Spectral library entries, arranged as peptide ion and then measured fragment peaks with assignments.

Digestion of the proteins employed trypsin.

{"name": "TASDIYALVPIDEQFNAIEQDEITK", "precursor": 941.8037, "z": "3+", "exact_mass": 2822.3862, "mz_array": [86.096, 173.088, 183.141, 211.140, 235.101, 245.071, 248.152, 262.110, 326.168, 348.187, 355.119, 361.237, 373.130, 375.147, 387.180, 455.211, 463.220, 470.210, 484.153, 486.219, 488.228, 490.292, 502.179, 538.236, 541.269, 550.228, 550.252, 555.284, 570.302, 583.280, 587.283, 605.294, 605.322, 633.282, 651.290, 704.331, 716.356, 722.338, 730.352, 733.368, 817.402, 835.421, 844.389, 862.411, 862.436, 862.461, 916.419, 916.487, 934.490, 945.493, 945.964, 975.478, 975.501, 975.525, 994.997, 1028.527, 1046.515, 1046.546, 1160.571, 1160.598, 1307.655, 1307.706, 1435.730, 1872.880], "intensity_array": [226, 301, 317, 317, 256, 412, 546, 362, 999, 516, 350, 244, 426, 456, 233, 637, 257, 415, 241, 248, 357, 332, 255, 242, 361, 225, 319, 284, 237, 639, 250, 301, 226, 407, 240, 393, 379, 758, 410, 560, 694, 469, 543, 987, 593, 287, 318, 225, 347, 499, 333, 456, 698, 668, 348, 229, 271, 410, 755, 607, 743, 410, 287, 258], "assignment": ["immonium L/I", "", "", "", "", "", "", "", "", "", "", "", "", "b4", "", "int(PIDE)", "int(DIYA)", "", "", "int(IDEQ)", "b5", "y4", "int(EQDE)", "", "", "", "", "", "", "", "", "", "y5", "b6-H2O", "b6", "b7-H2O", "y6-NH3", "b7", "", "y6", "b8-H2O", "b8", "y7-H2O", "y7", "", "", "", "b9-H2O", "b9", "", "", "", "y8", "", "y17 2+", "y9-H2O", "", "y9", "y10", "", "y11", "", "y12", "y16-NH3"]}
Certainty: 99%

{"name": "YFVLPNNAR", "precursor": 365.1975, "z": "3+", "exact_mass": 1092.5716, "mz_array": [84.081, 86.097, 87.056, 101.521, 110.072, 120.081, 120.828, 124.040, 129.102, 130.087, 130.371, 136.076, 147.113, 158.092, 173.129, 175.119, 185.165, 193.329, 199.180, 212.102, 244.165, 246.155, 276.156, 283.144, 311.139, 319.112, 326.146, 343.173, 360.200, 410.207, 457.219, 460.382, 474.242, 516.311, 537.237, 571.298], "intensity_array": [157, 999, 60, 34, 69, 147, 30, 35, 209, 41, 34, 310, 152, 49, 49, 197, 174, 31, 56, 69, 68, 131, 40, 305, 343, 48, 70, 46, 73, 162, 43, 37, 63, 66, 52, 44], "assignment": ["", "immonium L/I", "immonium N", "", "", "immonium F", "", "", "", "", "", "immonium Y", "", "y1-NH3", "", "y1", "", "", "", "int(PN)", "", "y2", "", "a2", "b2", "", "int(PNN)", "y3-NH3", "y3", "b3", "y4-NH3", "", "y4", "", "", "y5"]}
Certainty: 99%

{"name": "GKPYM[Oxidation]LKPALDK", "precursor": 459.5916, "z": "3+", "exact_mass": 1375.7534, "mz_array": [110.072, 117.091, 125.659, 129.093, 129.103, 130.086, 133.086, 136.076, 141.102, 147.113, 149.045, 169.097, 177.112, 185.165, 186.124, 199.181, 210.025, 221.085, 225.043, 233.129, 239.094, 244.166, 260.113, 261.125, 262.140, 272.658, 349.701, 408.160, 443.286, 451.754, 481.634, 487.727, 532.460, 543.316, 544.768, 556.241, 564.327, 564.825, 596.326, 692.362, 784.494, 791.429, 931.519], "intensity_array": [42, 87, 21, 41, 999, 93, 96, 71, 30, 135, 27, 26, 20, 22, 99, 99, 22, 27, 23, 123, 27, 23, 107, 71, 32, 19, 25, 73, 25, 84, 22, 29, 22, 148, 27, 27, 28, 31, 112, 106, 32, 73, 39], "assignment": ["", "", "", "", "y1-H2O", "y1-NH3", "b3-H2O 2+", "immonium Y", "", "y1", "", "b2-NH3", "", "", "b2", "", "", "", "", "", "", "", "", "", "y2", "", "", "int(PYM[Oxidation])", "", "", "", "", "", "y5", "", "", "y10-CH4SO 2+", "y10-CH4SO 2+ 13C", "y10 2+", "", "y7", "", ""]}
Certainty: 99%

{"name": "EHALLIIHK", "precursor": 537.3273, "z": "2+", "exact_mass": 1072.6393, "mz_array": [84.082, 86.097, 88.040, 110.072, 120.081, 129.103, 130.087, 147.113, 149.045, 155.118, 156.077, 159.077, 166.061, 167.056, 176.082, 183.113, 199.181, 200.140, 209.104, 221.104, 223.063, 228.134, 239.114, 249.098, 250.082, 251.151, 266.161, 267.109, 272.161, 281.051, 282.051, 284.172, 298.214, 299.062, 301.060, 320.135, 327.203, 338.146, 344.976, 389.215, 397.257, 405.225, 411.296, 415.038, 416.037, 433.220, 451.230, 472.805, 488.283, 510.342, 528.323, 546.306, 564.314, 617.323, 623.425, 659.385, 661.443, 677.399, 689.244, 736.506, 746.365, 790.476, 807.546, 845.443], "intensity_array": [227, 460, 68, 999, 65, 212, 186, 247, 168, 77, 154, 63, 84, 69, 74, 153, 66, 926, 66, 301, 68, 260, 95, 722, 102, 84, 271, 694, 73, 258, 130, 386, 94, 489, 90, 362, 100, 331, 61, 99, 174, 83, 66, 140, 185, 210, 96, 106, 72, 86, 171, 162, 104, 67, 134, 83, 98, 142, 69, 190, 217, 62, 236, 153], "assignment": ["immonium K-NH3", "immonium L/I", "", "immonium H", "", "y1-H2O", "y1-NH3", "y1", "", "", "", "", "", "", "", "", "", "", "int(HA)", "", "", "", "a2", "b2-H2O", "", "int(IH)", "y2-H2O", "b2", "", "", "", "y2", "int(ALL)", "", "", "b3-H2O", "", "b3", "", "", "y3", "", "int(ALLI)", "", "", "b4-H2O", "b4", "y8 2+", "", "y4", "precursor-H2O 2+", "b5-H2O", "b5", "", "y5", "b6-H2O", "", "b6", "", "y6", "", "b7", "y7", ""]}
Certainty: 99%

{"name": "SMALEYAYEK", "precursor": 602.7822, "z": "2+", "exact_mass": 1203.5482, "mz_array": [84.045, 84.081, 86.097, 87.056, 88.040, 101.071, 102.056, 104.053, 110.072, 114.459, 117.349, 119.050, 120.082, 122.752, 129.102, 130.087, 136.076, 143.082, 143.118, 147.113, 157.134, 163.853, 175.119, 180.277, 185.167, 186.123, 187.144, 191.085, 199.182, 202.082, 204.134, 210.026, 215.139, 219.080, 234.124, 243.131, 244.166, 258.145, 267.117, 272.160, 276.156, 290.117, 312.138, 314.173, 351.026, 399.170, 439.222, 461.755, 477.235, 510.252, 512.256, 590.318, 673.317, 802.364, 805.393, 824.270, 884.559, 915.443, 986.479, 1166.083], "intensity_array": [326, 206, 714, 194, 41, 142, 45, 65, 307, 33, 31, 36, 279, 34, 500, 146, 570, 999, 82, 223, 155, 33, 136, 34, 35, 43, 139, 681, 52, 75, 61, 66, 83, 315, 133, 52, 157, 75, 146, 41, 130, 256, 42, 43, 41, 84, 195, 82, 78, 174, 60, 51, 214, 300, 137, 77, 75, 155, 199, 56], "assignment": ["immonium E-H2O", "immonium K-NH3", "immonium L/I", "", "", "", "immonium E", "immonium M", "", "", "", "", "", "", "y1-H2O", "y1-NH3", "immonium Y", "", "", "y1", "", "", "", "", "", "", "", "a2", "", "", "", "", "", "b2", "", "", "", "y2-H2O", "", "", "y2", "b3", "", "int(ALE)", "", "", "y3", "", "int(ALEY)", "y4", "", "", "y5", "y6", "", "", "", "y7", "y8", ""]}
Certainty: 99%